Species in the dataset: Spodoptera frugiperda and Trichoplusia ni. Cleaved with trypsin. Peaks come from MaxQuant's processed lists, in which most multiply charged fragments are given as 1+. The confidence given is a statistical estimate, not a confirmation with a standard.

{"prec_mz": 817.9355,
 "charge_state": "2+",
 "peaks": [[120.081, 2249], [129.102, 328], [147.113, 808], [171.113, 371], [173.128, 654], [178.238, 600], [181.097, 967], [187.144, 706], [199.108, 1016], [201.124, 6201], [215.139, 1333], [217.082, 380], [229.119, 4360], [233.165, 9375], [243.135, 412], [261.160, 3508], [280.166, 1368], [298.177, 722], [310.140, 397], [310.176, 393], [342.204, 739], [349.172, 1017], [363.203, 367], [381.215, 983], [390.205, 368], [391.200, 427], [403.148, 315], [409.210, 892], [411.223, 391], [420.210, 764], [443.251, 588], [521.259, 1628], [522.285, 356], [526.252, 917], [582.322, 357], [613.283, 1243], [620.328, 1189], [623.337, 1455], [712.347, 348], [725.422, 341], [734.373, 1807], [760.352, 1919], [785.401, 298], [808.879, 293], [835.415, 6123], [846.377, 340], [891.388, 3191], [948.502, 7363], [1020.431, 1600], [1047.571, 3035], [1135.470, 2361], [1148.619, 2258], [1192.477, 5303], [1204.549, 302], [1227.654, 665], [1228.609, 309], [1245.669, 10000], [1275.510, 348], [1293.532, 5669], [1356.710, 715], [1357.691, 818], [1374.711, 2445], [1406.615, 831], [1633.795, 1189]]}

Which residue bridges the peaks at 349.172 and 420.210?
Gap of 71.038 observed, consistent with residue mass 71.037 for alanine (A).

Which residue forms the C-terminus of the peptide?
K, that is, lysine.

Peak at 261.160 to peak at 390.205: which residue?
The step is 129.045; glutamate (E) has residue mass 129.043 and matches it.

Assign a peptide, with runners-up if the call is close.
{"FIEPTVLTNVTASDK": "very high"}

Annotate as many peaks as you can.
imm F at 120.081, y1-H2O at 129.102, y1 at 147.113, int(PT-CO) at 171.113, int(TV-CO) at 173.128, int(PT-H2O) at 181.097, int(LT-CO) at 187.144, int(PT) at 199.108, int(TV) at 201.124, int(LT) at 215.139, a2 at 233.165, int(IE) at 243.135, b2 at 261.160, int(PTV-H2O) at 280.166, int(PTV) at 298.177, y3 at 349.172, b3 at 390.205, y8-H2O++ at 409.210, y4 at 420.210, y5 at 521.259, y6 at 620.328, y12++ at 623.337, y7 at 734.373, y8 at 835.415, y9 at 948.502, y10 at 1047.571, y11 at 1148.619, y12-H2O at 1227.654, y12 at 1245.669, b13-NH3 at 1356.710, y13-NH3 at 1357.691, y13 at 1374.711

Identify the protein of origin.
Aldehyde dehydrogenase, dimeric NADP-preferring isoform X1 (LOC113503383, A0A7E5WL91, Trichoplusia ni), residues 378 to 392.